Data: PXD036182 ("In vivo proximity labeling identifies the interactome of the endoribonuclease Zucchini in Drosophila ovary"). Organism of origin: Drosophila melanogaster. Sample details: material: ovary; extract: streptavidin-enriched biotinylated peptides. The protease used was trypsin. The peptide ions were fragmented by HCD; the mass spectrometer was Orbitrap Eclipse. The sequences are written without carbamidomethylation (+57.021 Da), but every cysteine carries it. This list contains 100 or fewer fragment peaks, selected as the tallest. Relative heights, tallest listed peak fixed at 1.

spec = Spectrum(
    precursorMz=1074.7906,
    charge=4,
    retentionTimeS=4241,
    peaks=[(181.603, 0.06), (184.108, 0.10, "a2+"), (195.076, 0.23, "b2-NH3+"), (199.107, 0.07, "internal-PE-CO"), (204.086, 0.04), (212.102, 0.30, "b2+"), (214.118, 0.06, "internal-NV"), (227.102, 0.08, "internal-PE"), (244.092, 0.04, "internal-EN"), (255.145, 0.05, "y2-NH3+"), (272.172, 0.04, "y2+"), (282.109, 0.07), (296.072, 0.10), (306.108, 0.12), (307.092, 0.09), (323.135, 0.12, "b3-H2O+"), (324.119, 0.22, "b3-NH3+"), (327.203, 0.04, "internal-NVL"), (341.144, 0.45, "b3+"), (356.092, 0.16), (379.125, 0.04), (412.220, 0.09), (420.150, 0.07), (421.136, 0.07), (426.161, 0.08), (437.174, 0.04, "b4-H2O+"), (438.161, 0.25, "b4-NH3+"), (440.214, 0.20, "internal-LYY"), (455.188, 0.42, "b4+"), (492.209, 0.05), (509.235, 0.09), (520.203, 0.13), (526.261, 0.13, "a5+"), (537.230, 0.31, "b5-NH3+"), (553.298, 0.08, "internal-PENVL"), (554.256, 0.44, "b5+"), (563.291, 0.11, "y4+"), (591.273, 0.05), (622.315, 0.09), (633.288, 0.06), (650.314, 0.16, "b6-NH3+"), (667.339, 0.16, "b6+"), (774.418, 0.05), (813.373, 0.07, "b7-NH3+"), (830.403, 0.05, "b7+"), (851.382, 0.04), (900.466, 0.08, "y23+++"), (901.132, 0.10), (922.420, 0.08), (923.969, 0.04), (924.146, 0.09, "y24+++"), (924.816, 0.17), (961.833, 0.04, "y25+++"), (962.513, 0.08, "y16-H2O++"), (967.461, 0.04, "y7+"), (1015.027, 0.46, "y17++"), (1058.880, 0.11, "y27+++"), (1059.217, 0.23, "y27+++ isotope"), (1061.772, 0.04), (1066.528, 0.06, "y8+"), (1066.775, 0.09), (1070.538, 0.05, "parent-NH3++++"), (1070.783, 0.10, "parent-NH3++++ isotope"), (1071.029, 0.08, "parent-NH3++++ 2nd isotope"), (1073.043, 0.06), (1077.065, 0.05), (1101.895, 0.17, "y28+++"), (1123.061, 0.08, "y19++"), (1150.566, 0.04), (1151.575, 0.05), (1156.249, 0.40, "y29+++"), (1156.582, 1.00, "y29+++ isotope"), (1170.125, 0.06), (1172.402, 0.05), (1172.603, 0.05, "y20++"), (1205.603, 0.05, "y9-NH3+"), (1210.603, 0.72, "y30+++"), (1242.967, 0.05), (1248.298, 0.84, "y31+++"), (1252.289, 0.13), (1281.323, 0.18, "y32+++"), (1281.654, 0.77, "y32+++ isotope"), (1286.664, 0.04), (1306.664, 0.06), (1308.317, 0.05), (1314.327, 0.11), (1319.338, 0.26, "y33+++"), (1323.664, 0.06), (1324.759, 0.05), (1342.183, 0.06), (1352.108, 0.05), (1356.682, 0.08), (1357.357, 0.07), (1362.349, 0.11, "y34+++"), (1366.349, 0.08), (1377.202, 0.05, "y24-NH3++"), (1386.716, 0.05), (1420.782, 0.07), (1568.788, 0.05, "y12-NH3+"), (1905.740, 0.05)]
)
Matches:
  NPENVLYYEQYIAARQVTDSSAVVSIYRVFQEQYPR (99%)
Mods: none
Cleavages seen: 18 of 35
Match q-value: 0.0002
Precursor neutral mass: 4295.133 Da
Stretches of unproven order: N1-P2, Q10-Y11, A14-Q16, T18-D19, S20-R28, F30-E32, Q33-Y34, P35-R36